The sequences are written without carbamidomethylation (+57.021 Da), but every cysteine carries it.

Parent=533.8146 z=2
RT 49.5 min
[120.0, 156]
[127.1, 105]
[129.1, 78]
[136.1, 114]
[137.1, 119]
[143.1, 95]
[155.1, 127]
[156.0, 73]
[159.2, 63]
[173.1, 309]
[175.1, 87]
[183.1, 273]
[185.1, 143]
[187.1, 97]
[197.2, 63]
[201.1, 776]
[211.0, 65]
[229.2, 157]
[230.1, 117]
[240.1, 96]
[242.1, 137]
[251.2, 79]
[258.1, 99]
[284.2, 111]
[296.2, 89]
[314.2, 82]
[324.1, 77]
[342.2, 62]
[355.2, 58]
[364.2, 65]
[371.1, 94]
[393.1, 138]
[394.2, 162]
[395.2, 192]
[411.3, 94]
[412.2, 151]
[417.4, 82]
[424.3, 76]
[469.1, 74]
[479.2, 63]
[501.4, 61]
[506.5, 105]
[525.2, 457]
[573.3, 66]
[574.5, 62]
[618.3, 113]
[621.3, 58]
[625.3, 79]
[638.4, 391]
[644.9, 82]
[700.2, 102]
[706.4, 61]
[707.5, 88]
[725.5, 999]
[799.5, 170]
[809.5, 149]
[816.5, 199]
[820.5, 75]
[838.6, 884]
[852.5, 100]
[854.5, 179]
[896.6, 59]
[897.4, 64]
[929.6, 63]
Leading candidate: EVLSLLQEK[Label:13C(6)15N(2)]
Confidence in the match: firm, 99%
Competing matches: none
Theoretical neutral mass: 1065.6161 Da
Error: -1.4 ppm
Matched intensity: 46%
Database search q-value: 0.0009
Taxon: Homo sapiens
Identified fragments: 725.5 [y(6)], 838.6 [y(7)], 201.1 [a(2)], 638.4 [y(5)], 395.2 [y(3)-NH3], 394.2 [y(3)-H2O], 229.2 [b(2)], 412.2 [y(3)], 155.1 [y(1)], 137.1 [y(1)-H2O], 284.2 [y(2)], 314.2 [a(3)], 324.1 [b(3)-H2O], 820.5 [y(7)-H2O], 211.0 [b(2)-H2O], 342.2 [b(3)], 621.3 [y(5)-NH3]

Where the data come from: The biological source of the sample is Homo sapiens. SILAC-labelled HEK293 Flp-In T-REx cells, siRNA knockdown for 72 h, equal lysate amounts mixed, urea lysis, reduction/alkylation, tryptic in-solution digestion; Vanquish Neo UHPLC coupled to Orbitrap Ascend Tribrid. Experimental condition: strain: HEK293 Flp-In T-REx; material: whole cell lysate; medium: SILAC DMEM high glucose with 10% dialyzed FBS; time: 72 h after siRNA transfection; silac mix: TRABD siRNA versus non-targeting siRNA. Digestion protease: trypsin. Spectra were recorded on Orbitrap Ascend using HCD fragmentation. Fragment m/z values are accurate only to about 0.5.